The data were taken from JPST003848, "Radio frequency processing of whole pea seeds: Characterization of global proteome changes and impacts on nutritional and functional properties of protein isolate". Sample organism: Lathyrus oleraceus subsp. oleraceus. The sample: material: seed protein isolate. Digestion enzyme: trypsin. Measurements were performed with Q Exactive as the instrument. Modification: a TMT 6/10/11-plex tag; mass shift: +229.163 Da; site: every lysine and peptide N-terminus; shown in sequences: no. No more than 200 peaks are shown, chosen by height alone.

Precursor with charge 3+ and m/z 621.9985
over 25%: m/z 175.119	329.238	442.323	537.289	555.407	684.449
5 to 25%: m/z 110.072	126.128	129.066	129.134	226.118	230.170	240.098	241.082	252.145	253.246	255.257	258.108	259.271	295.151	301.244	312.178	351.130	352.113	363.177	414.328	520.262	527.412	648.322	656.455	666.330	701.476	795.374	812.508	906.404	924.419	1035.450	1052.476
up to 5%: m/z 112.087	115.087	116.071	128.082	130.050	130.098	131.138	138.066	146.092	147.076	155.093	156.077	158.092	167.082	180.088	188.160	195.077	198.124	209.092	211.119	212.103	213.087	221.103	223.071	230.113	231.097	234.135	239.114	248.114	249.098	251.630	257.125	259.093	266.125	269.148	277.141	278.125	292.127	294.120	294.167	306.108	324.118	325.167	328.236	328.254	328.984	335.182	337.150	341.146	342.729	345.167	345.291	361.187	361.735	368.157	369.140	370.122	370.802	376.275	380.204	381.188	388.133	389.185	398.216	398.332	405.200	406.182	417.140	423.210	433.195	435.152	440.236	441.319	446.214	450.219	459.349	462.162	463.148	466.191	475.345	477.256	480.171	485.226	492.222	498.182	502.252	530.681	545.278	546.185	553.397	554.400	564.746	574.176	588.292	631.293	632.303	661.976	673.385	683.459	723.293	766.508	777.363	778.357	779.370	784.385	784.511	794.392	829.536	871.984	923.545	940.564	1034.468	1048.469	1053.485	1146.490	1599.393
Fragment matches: [(175.119, "y1"), (312.178, "y2"), (440.236, "y3"), (537.289, "y4"), (269.148, "y4²⁺"), (666.330, "y5"), (795.374, "y6"), (924.419, "y7"), (1052.476, "y8"), (329.238, "b1"), (442.323, "b2"), (555.407, "b3"), (684.449, "b4"), (812.508, "b5"), (940.564, "b6"), (158.092, "y1-NH3"), (294.167, "y2-H2O"), (295.151, "y2-NH3"), (423.210, "y3-NH3"), (520.262, "y4-NH3"), (648.322, "y5-H2O"), (777.363, "y6-H2O"), (389.185, "y6-H2O²⁺"), (906.404, "y7-H2O"), (1034.468, "y8-H2O"), (1035.450, "y8-NH3"), (923.545, "b6-NH3"), (301.244, "a1"), (414.328, "a2"), (527.412, "a3"), (656.455, "a4"), (784.511, "a5"), (198.124, "int. PQ-CO"), (226.118, "int. PQ"), (230.113, "int. EQ-CO"), (231.097, "int. EQ(+0.98)-CO"), (240.098, "int. EQ-H2O"), (241.082, "int. EQ(+0.98)-H2O"), (257.125, "int. QQ"), (258.108, "int. EQ"), (259.093, "int. EQ(+0.98)"), (266.125, "int. QH"), (363.177, "int. PQH"), (370.122, "int. EQ(+0.98)E-H2O"), (388.133, "int. EQ(+0.98)E"), (492.222, "int. EPQH"), (110.072, "immonium H"), (112.087, "immonium R-NH3"), (230.170, "intact tag"), (126.128, "tag reporter"), (129.134, "tag reporter"), (131.138, "tag reporter"), (1053.485, "y8+i")]
Likeliest peptide: VLLEQQEQ(+0.98)EPQHR [0.99]
PTMs: deamidation on Q8; Molecular formula: C77[13C]4H131N22[15N]O27; Theoretical neutral mass: 1862.9689 Da; Precursor error: +2.5 ppm; Bonds covered: 12 of 12; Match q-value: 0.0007; Neutral mass: 1862.974 Da